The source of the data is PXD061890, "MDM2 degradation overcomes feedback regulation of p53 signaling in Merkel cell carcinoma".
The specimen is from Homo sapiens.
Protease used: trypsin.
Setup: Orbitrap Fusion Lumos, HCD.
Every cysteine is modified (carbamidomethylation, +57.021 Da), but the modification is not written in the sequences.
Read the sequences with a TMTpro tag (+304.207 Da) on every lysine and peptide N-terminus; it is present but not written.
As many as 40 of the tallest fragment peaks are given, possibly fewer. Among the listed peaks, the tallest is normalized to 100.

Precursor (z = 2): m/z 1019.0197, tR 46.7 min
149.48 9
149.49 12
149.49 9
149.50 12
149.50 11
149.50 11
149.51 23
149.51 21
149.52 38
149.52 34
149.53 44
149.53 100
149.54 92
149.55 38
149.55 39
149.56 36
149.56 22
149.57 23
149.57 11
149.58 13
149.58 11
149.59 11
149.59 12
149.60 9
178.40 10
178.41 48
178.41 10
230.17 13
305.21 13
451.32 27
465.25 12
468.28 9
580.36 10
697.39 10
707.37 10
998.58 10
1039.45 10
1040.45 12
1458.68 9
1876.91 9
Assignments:
cleaved tag: 305.21
y1: 451.32
b1: 465.25
y2: 580.36
b3: 707.37
y6: 998.58
b6: 1039.45
b6 iso1: 1040.45
Matches:
- CLECGDAFSLEK	0.40
- CLECGDSFALEK	0.30
- none of these	0.30
Another sequence also explains some of the peaks.
Precursor neutral mass: 2036.025 Da